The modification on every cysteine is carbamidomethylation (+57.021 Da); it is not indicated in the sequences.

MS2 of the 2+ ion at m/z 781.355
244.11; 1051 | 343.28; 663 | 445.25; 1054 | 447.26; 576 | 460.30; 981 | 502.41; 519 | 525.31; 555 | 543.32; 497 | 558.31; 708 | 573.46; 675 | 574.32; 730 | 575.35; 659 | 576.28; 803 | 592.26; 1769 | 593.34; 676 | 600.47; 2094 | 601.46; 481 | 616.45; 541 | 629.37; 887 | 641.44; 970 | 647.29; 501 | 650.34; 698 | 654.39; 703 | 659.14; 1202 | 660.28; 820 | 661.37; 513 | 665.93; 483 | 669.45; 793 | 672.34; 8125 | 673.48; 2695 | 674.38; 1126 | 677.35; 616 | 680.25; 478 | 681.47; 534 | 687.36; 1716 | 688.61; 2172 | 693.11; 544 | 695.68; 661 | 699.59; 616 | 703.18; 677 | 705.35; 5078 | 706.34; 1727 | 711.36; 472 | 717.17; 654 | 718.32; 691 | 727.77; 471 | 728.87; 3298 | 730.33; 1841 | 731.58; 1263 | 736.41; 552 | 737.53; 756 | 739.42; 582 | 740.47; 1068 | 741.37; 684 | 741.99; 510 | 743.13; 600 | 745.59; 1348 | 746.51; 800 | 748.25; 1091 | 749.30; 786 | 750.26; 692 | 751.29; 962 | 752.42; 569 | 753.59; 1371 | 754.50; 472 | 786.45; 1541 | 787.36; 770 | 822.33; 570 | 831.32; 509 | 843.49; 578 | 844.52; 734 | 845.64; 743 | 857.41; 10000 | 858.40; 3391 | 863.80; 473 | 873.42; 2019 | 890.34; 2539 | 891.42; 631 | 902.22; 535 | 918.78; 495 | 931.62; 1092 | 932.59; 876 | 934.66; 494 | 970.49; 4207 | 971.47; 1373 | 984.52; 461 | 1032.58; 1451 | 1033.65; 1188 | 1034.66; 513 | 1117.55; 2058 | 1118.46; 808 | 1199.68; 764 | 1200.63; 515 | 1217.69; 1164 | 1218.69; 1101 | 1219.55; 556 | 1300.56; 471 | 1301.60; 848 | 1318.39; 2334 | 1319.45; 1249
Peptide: DAEEFLANPDSEPK
Match probability: 99%
Alternative assignments: none found
PTMs: none; Formula: C67H100N16O27; Backbone bonds with an ion: 8 of 13; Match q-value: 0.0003; Source protein: Uncharacterized protein (TCDM_08541, V5BGQ4); Position in protein: 265-278; Precursor neutral mass: 1560.695 Da
Peak identities: 244.11 y2+ +PK, 460.30 y4+ +SE, 672.34 y6+ +PD, 786.45 y7+ +N, 857.41 y8+ +A, 970.49 y9+ +L, 1117.55 y10+ +F, 688.61 y12++ +EE, 445.25 b4+, 592.26 b5+ +F, 705.35 b6+ +L, 890.34 b8+ +AN, 558.31 y5-NH3+, 654.39 y6-H2O+, 574.32 b5-H2O+, 687.36 b6-H2O+, 873.42 b8-NH3+, 1300.56 b12-H2O+, 1301.60 b12-NH3+, 677.35 a6+, 593.34 b5+ M+1, 673.48 y6+ M+1, 706.34 b6+ M+1, 787.36 y7+ M+1, 858.40 y8+ M+1, 891.42 b8+ M+1, 971.47 y9+ M+1, 1118.46 y10+ M+1

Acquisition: Organism(s): Trypanosoma cruzi Dm28c. The study looks for protein interactors of the mRNA export factors TcSub2 and TceIF4AIII in Trypanosoma cruzi, to find new parts of the trypanosome mRNA maturation and export machinery. Each bait purification is paired with a wild-type control purification. Experimental condition: strain: Dm28c; treatment: pull-down bait TcSub2. The proteins underwent trypsin digestion. Instrument: LTQ Orbitrap XL ETD. MS2 resolution: low (0.5 m/z tolerance).